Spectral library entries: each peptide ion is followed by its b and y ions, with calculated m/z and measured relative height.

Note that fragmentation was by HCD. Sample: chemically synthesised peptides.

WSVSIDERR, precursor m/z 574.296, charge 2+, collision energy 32
<peaks>
175.1190=100 = y1
274.1186=60 = b2
288.1484=5 = y4++
331.2201=76 = y2
344.6905=6 = y5++
373.1870=7 = b3
388.2065=26 = y6++
437.7407=56 = y7++
460.2627=83 = y3
481.2567=77 = y8++
573.3031=3 = b5
575.2896=22 = y4
688.3301=16 = b6
775.4057=32 = y6
817.3727=5 = b7
874.4741=14 = y7
961.5061=18 = y8
973.4738=23 = b8
</peaks>

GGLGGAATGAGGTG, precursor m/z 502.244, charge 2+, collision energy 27
<peaks>
115.0502=7 = b2
177.0870=100 = y2
228.1343=76 = b3
234.1084=16 = y3
285.1557=54 = b4
291.1299=10 = y4
342.1772=18 = b5
362.1670=15 = y5
413.2143=60 = b6
419.1885=43 = y6
520.2361=64 = y7
585.2991=21 = b8
591.2733=28 = y8
642.3206=7 = b9
662.3104=6 = y9
713.3577=22 = b10
719.3318=9 = y10
770.3792=12 = b11
776.3533=17 = y11
827.4006=47 = b12
</peaks>

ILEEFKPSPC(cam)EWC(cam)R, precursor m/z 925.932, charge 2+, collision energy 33
<peaks>
175.1190=3 = y1
227.1754=16 = b2
335.1496=2 = y2
356.2180=11 = b3
485.2606=12 = b4
521.2289=5 = y3
546.2235=2 = y8++
610.2710=7 = y9++
632.3290=4 = b5
650.2715=1 = y4
683.8052=1 = y10++
748.3265=1 = y11++
760.4240=1 = b6
810.3022=1 = y5
812.8478=3 = y12++
857.4767=1 = b7
869.3898=3 = y13++
907.3549=10 = y6
944.5088=1 = b8
994.3870=5 = y7
1091.4397=100 = y8
1219.5347=11 = y9
1330.6348=1 = b11
1366.6031=6 = y10
1495.6456=2 = y11
1624.6882=2 = y12
</peaks>

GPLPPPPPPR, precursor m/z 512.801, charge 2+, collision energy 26
<peaks>
155.0815=5 = b2
175.1190=1 = y1
268.1656=5 = b3
282.1686=7 = y5++
330.6950=8 = y6++
365.2183=4 = b4
369.2245=1 = y3
379.2214=100 = y7++
435.7634=1 = y8++
462.2711=1 = b5
466.2773=1 = y4
563.3300=7 = y5
660.3828=16 = y6
757.4355=16 = y7
870.5196=2 = y8
</peaks>

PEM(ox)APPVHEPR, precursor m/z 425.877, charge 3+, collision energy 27
<peaks>
175.1190=14 = y1
227.1026=45 = b2
269.6403=55 = y4++
272.1717=91 = y2
401.2143=40 = y3
416.2272=100 = y7++
438.2076=25 = b8++
445.1751=35 = b4
451.7458=25 = y8++
525.2635=32 = y9++
538.2732=94 = y4
542.2279=52 = b5
589.7848=67 = y10++
637.3416=18 = y5
734.3944=30 = y6
738.3491=22 = b7
831.4471=25 = y7
</peaks>

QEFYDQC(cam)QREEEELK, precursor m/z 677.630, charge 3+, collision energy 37
<peaks>
147.1128=100 = y1
258.1085=24 = b2
260.1969=82 = y2
389.2395=12 = y3
405.1768=11 = b3
466.7378=3 = y7++
518.2820=12 = y4
530.7671=4 = y8++
610.7824=12 = y9++
628.2617=1 = b9++
647.3246=5 = y5
674.8117=36 = y10++
683.2672=1 = b5
732.3252=47 = y11++
776.3672=4 = y6
811.3257=1 = b6
813.8569=35 = y12++
821.8256=1 = b12++
887.3911=15 = y13++
932.4683=5 = y7
942.8889=2 = b14++
951.9124=2 = y14++
971.3564=1 = b7
1060.5270=3 = y8
1220.5576=8 = y9
1348.6162=2 = y10
1463.6431=3 = y11
</peaks>

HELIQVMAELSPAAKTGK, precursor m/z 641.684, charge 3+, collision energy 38
<peaks>
147.1128=67 = y1
204.1343=17 = y2
267.1088=26 = b2
305.1819=30 = y3
311.1714=33 = b5++
336.7056=37 = y7++
360.7056=19 = b6++
380.1928=31 = b3
426.2258=14 = b7++
433.2769=42 = y4
493.2769=45 = b4
504.3140=27 = y5
575.3511=24 = y6
621.3355=73 = b5
672.4039=83 = y7
720.4039=100 = b6
759.4359=36 = y8
851.4444=22 = b7
922.4815=10 = b8
1051.5240=13 = b9
1072.5997=15 = y11
1203.6401=9 = y12
</peaks>

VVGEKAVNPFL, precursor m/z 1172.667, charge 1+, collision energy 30
<peaks>
199.1441=13 = b2
376.2231=14 = y3
385.2082=27 = b4
490.2660=10 = y4
513.3031=21 = b5
584.3402=100 = b6
683.4086=90 = b7
788.4665=11 = y7
797.4516=89 = b8
974.5306=12 = y9
1041.5728=8 = b10
</peaks>